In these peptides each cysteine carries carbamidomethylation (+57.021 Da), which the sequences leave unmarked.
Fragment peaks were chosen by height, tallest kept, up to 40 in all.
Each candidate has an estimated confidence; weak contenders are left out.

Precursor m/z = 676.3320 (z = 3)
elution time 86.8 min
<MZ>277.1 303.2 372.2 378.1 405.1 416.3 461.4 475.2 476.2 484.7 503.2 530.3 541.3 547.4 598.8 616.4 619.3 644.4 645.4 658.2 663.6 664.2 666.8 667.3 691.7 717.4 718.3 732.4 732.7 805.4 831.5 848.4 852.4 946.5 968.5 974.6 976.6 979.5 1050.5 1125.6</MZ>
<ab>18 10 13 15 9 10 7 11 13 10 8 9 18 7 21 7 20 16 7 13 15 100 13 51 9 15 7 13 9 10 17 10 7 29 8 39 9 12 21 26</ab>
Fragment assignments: 831.5 [y_7], 416.3 [y_7(2+)], 946.5 [y_8], 805.4 [b_9], 968.5 [b_10], 484.7 [b_10(2+)], 541.3 [b_11(2+)], 598.8 [b_12(2+)], 691.7 [b_14(2+)], 530.3 [y_4 or y_9(2+)]
What it could be:
1. SNHAAGGPLYLDGEDLELR (prob. 90%)
Mods: none | Calculated mass: 2025.9756 Da | Matched intensity: 21% | Bonds covered: 5 of 18 | Stretches of unproven order: S1-L9, G13-E14, D15-R19

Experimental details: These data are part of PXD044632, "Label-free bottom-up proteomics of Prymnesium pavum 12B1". The analysed material came from Prymnesium parvum. Sample conditions: strain: 12B1; material: lyophilized cell pellet; extract: tryptic peptides (urea/SDS lysate). Proteins were subjected to digestion with trypsin. Measured on Orbitrap Fusion (CID). MS2 resolution: low (0.5 m/z tolerance).